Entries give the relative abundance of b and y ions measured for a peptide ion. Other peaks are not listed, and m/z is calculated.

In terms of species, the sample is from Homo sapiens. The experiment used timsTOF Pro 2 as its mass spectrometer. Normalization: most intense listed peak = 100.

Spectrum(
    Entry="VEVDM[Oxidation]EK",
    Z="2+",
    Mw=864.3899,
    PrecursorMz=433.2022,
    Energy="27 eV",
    mz_array=[229.118,276.155,423.191,538.218,590.249,637.286,719.292,766.329],
    intensity_array=[35,57,62,57,52,74,41,100],
    label=["b2+","y2+","y3+","y4+","b5+","y5+","b6+","y6+"]
)

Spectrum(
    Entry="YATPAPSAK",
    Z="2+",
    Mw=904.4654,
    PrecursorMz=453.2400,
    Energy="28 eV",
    mz_array=[235.108,336.155,402.235,473.272,504.245,570.325,671.372,742.409,759.367],
    intensity_array=[6,58,97,42,28,100,88,45,35],
    label=["b2+","b3+","y4+","y5+","b5+","y6+","y7+","y8+","b8+"]
)

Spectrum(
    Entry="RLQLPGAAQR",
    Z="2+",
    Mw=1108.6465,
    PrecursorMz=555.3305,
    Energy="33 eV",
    mz_array=[374.215,511.335,599.326,665.409,712.410,736.446,807.484,840.469,935.542,953.553],
    intensity_array=[50,100,46,41,36,47,53,16,7,87],
    label=["y3+","b4+","y6+","b6+","y7+","b7+","b8+","y8+","b9+","y9+"]
)